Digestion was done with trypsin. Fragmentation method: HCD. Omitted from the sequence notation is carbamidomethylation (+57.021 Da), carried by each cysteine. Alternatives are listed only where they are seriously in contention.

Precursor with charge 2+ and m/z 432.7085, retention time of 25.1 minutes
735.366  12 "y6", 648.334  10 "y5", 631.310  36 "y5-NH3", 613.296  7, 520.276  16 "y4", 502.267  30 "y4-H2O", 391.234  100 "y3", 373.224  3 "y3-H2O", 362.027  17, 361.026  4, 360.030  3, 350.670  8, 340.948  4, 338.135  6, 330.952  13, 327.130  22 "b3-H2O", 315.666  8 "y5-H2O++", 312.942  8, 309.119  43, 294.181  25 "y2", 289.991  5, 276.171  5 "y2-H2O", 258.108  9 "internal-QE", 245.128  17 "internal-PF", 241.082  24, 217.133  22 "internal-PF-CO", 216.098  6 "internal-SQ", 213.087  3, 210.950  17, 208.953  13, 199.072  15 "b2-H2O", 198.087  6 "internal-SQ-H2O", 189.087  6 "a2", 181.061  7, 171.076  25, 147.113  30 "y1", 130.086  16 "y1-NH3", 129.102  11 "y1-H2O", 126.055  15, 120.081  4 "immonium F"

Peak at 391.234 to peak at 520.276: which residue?
Observed difference: 129.042. Matching residue: glutamate (E). Residue mass: 129.043.

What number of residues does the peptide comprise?
It has 7 residues.

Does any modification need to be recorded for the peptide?
None to report.

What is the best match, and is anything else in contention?
ESQEPFK
P(correct): 0.99

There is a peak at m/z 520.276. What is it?
The signal at m/z 520.276 is annotated y4: the last 4 residues (EPFK), charge 1+.